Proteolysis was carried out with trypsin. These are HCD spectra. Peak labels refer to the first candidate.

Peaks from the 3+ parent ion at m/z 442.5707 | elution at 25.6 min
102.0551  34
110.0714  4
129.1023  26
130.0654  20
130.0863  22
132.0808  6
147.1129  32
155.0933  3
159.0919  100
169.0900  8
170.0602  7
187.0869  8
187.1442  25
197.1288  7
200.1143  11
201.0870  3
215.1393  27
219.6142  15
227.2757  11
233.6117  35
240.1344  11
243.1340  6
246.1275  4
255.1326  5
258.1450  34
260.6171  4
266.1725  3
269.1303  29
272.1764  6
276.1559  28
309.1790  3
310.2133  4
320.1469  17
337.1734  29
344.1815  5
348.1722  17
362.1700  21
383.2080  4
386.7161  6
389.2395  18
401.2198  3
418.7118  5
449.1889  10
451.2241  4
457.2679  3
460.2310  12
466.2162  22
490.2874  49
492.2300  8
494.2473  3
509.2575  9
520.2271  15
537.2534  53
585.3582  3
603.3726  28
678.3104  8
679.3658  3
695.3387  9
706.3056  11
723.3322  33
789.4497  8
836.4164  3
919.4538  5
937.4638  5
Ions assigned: 159.0919 imm(W), 537.2534 b4, 490.2874 y4, 233.6117 b3^2, 258.1450 y2-18, 102.0551 imm(E), 723.3322 b5, 147.1129 y1, 269.1303 b4^2, 337.1734 b2, 603.3726 y5, 276.1559 y2, 215.1393 int(IT), 129.1023 y1-18, 187.1442 int(IT-28), 130.0863 y1-17, 466.2162 b3, 362.1700 b5^2, 389.2395 y3, 320.1469 b2-17, 520.2271 b4-17, 460.2310 b7-18^2, 200.1143 b1, 706.3056 b5-17, 449.1889 b3-17, 695.3387 a5, 509.2575 a4, 169.0900 b2^2, 789.4497 y6, 197.1288 int(IT-18), 386.7161 y6-17^2, 243.1340 int(LE), 344.1815 int(TLE), 418.7118 b6^2, 919.4538 b7-18, 937.4638 b7, 110.0714 imm(H), 383.2080 int(WIT-18), 260.6171 b4-17^2, 836.4164 b6, 201.0870 int(EA), 401.2198 int(WIT), 457.2679 int(ITLE), 309.1790 a2, 585.3582 y5-18
Best hit: (+43.01)-RHEAWITLEK (fairly high)
Modified residues: carbamylation on the N-terminus
Calculated monoisotopic mass: 1324.6888 Da
Intensity explained: 85%
Backbone bonds with an ion: 9 of 9
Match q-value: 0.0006
Residues whose order the peaks leave open: none